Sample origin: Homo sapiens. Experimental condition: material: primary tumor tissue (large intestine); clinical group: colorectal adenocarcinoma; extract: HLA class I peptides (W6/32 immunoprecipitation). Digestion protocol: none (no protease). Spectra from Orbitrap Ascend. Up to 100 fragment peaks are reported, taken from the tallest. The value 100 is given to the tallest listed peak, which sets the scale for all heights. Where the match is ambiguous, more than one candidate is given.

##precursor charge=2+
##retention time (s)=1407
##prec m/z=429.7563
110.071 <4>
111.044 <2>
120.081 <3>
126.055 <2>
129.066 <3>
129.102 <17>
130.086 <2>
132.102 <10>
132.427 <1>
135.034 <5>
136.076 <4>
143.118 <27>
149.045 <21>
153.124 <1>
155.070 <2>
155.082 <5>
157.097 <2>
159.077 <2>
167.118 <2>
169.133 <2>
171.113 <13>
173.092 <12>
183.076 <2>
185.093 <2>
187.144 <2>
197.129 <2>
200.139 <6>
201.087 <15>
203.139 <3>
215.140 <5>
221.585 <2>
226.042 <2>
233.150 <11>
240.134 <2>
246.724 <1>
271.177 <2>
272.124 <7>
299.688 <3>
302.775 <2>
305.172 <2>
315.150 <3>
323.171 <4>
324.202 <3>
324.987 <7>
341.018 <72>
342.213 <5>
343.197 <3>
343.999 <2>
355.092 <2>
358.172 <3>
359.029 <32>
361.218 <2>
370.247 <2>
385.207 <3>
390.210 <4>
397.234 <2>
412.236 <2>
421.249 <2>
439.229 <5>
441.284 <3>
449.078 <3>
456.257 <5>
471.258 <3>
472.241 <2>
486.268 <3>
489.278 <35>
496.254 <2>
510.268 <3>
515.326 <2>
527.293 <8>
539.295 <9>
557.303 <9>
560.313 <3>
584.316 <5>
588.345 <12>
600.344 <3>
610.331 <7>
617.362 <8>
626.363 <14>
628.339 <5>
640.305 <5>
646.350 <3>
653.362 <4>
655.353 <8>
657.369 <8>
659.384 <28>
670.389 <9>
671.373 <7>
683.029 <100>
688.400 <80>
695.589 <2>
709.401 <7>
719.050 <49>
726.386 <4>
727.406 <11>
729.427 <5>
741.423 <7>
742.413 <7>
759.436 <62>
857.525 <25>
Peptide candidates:
1. VAAKAGQTL | 0.99
Mods: none | Monoisotopic mass: 857.4971 Da | Error: +1.1 ppm | Matched intensity: 32% | Bonds covered: 7 of 8 | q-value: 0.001 | Observed mass: 857.498 Da | Residues whose order the peaks leave open: G6-Q7
Matched peaks: 132.10 y1, 143.12 a2, 171.11 b2, 215.14 y2-H2O, 233.15 y2, 271.18 internal AAK, 305.17 b7-NH3++, 342.21 internal AAKA, 343.20 y3-H2O, 358.17 internal AGQT, 370.25 b4, 441.28 b5, 471.26 y5-H2O, 472.24 y5-NH3, 617.36 y6, 626.36 b7, 670.39 y7-H2O, 671.37 y7-NH3, 688.40 y7, 709.40 b8-H2O, 727.41 b8, 741.42 y8-H2O, 742.41 y8-NH3, 759.44 y8